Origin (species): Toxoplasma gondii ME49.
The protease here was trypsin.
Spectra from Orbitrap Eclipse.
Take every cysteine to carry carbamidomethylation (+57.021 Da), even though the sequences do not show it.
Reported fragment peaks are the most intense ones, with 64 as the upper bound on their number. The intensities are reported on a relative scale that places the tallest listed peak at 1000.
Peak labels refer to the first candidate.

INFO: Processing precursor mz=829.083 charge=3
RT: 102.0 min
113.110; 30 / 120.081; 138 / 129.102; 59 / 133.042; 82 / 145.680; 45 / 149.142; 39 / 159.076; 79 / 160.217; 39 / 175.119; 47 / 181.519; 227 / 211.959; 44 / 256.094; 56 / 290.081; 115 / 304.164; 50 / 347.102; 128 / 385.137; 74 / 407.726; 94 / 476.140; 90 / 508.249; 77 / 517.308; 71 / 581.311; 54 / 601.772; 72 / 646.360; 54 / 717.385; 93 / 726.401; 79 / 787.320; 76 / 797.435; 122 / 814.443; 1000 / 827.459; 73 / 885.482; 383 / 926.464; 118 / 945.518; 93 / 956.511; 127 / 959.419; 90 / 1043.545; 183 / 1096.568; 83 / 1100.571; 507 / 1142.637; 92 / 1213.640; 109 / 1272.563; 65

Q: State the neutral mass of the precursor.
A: Taking the proton mass 1.00728 off the m/z and then multiplying by 3 gives 2484.227 Da.

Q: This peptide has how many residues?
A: It contains 24 residues.

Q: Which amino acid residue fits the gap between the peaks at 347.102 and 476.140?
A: Gap 129.038: glutamate (E), residue mass 129.043.

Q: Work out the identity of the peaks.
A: 133.042 immonium C(cam) | 159.076 a2 | 175.119 y1 | 290.081 internal CE | 347.102 b3 | 407.726 y7²⁺ | 476.140 b4 | 517.308 y4 | 646.360 y5 | 717.385 y6 | 787.320 b7 | 814.443 y7 | 885.482 y8 | 956.511 y9 | 959.419 b9 | 1043.545 y10 | 1100.571 y11 | 1213.640 y12 | 1272.563 b12

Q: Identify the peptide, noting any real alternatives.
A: DACEPTLTALEALGSAAPAETQLR [99%]

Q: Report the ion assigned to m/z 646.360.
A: Identity of m/z 646.360: y5 - the last 5 residues (ETQLR), charge 1+.